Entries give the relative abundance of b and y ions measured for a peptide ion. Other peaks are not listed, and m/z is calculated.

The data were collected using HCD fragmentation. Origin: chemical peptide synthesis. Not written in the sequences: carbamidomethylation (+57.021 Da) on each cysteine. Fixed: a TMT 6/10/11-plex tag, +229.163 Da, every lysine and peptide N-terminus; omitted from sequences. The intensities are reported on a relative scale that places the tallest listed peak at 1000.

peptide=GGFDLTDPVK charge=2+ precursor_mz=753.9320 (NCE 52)
[287.192,280] b1
[344.213,330] b2
[376.276,600] y1
[475.344,130] y2
[491.282,160] b3
[572.397,270] y3
[606.308,1000] b4
[719.393,60] b5
[820.440,20] b6
[935.467,50] b7

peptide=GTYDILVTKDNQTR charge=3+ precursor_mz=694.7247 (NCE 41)
[175.119,630] y1
[276.167,30] y2
[287.192,80] b1
[388.239,160] b2
[404.225,70] y3
[518.268,530] y4
[546.304,60] y7++
[551.303,80] b3
[595.838,40] y8++
[633.295,80] y5
[666.330,1000] b4
[708.922,110] y10++
[779.414,290] b5
[782.953,100] b10++
[892.498,190] b6
[954.528,70] b13++
[991.566,80] b7
[1091.601,80] y7
[1092.614,40] b8
[1190.669,60] y8
[1303.753,50] y9

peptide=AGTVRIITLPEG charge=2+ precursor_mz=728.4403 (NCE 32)
[205.082,50] y2
[301.207,90] b1
[302.135,1000] y3
[358.229,40] b2
[414.269,50] b6++
[415.219,80] y4
[459.276,40] b3
[470.811,100] b7++
[521.335,310] b8++
[558.345,40] b4
[577.877,760] b9++
[626.403,220] b10++
[690.924,760] b11++
[827.530,20] b6
[898.536,40] y8
[940.614,90] b7
[1041.662,180] b8
[1098.652,30] y10
[1154.746,620] b9

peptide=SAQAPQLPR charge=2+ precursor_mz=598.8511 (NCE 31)
[175.119,130] y1
[272.172,220] y2
[317.202,190] b1
[385.256,60] y3
[388.239,150] b2
[513.314,20] y4
[516.298,370] b3
[587.335,1000] b4
[610.367,300] y5
[681.404,170] y6
[684.388,20] b5
[809.463,170] y7
[812.446,600] b6
[880.500,260] y8
[925.530,430] b7
[1022.583,70] b8